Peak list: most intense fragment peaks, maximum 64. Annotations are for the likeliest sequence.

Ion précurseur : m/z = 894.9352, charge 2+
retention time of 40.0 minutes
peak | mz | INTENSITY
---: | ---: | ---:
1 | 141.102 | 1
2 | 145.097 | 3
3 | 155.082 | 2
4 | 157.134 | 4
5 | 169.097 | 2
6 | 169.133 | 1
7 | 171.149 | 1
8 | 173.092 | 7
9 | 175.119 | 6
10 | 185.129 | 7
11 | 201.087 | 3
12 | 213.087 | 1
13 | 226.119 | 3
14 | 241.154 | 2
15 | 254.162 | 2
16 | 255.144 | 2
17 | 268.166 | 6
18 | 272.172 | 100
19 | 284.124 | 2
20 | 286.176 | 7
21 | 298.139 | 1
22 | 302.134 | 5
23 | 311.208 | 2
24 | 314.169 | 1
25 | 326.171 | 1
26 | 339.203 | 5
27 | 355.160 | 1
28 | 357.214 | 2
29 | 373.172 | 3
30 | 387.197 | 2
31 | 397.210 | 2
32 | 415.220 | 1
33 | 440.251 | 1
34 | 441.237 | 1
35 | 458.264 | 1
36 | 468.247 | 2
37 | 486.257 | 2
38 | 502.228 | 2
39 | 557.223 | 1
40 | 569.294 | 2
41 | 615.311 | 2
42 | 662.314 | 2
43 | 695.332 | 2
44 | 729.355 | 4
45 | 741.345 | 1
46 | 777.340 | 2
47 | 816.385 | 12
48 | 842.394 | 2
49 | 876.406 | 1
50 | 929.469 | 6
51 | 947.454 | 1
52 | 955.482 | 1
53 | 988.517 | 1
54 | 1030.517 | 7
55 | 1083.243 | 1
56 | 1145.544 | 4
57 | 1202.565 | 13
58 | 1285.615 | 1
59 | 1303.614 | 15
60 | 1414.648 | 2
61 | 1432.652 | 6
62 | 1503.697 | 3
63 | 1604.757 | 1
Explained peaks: 175.12 -> y1; 272.17 -> y2; 387.20 -> y3; 502.23 -> y4; 615.31 -> y5; 729.36 -> y6; 816.39 -> y7; 929.47 -> y8; 1030.52 -> y9; 1145.54 -> y10; 1202.57 -> y11; 1303.61 -> y12; 1432.65 -> y13; 1503.70 -> y14; 185.13 -> b2; 286.18 -> b3; 357.21 -> b4; 486.26 -> b5; 254.16 -> y2-H2O; 255.14 -> y2-NH3; 1414.65 -> y13-H2O; 268.17 -> b3-H2O; 339.20 -> b4-H2O; 468.25 -> b5-H2O; 569.29 -> b6-H2O; 741.35 -> b8-H2O; 842.39 -> b9-H2O; 955.48 -> b10-H2O; 157.13 -> a2; 458.26 -> a5; 145.10 -> internal AT-CO; 155.08 -> internal AT-H2O; 173.09 -> internal AT; 201.09 -> internal AE; 213.09 -> internal DP; 284.12 -> internal TAE-H2O; 302.13 -> internal TAE; 373.17 -> internal ATAE
Best hit: LATAETGDTLSNLDDPR, very high, 99%
Modifications: none
Matched intensity: 88%
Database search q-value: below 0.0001
Protein's organism: Frankia alni
Precursor neutral mass: 1787.856 Da
Order taken from the database: L1-A2

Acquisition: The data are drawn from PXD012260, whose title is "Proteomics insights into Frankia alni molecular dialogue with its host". Sample origin: Frankia alni ACN14a. Conditions of this sample: strain: ACN14a. Digestion protease: trypsin. The instrument in this experiment was Q Exactive.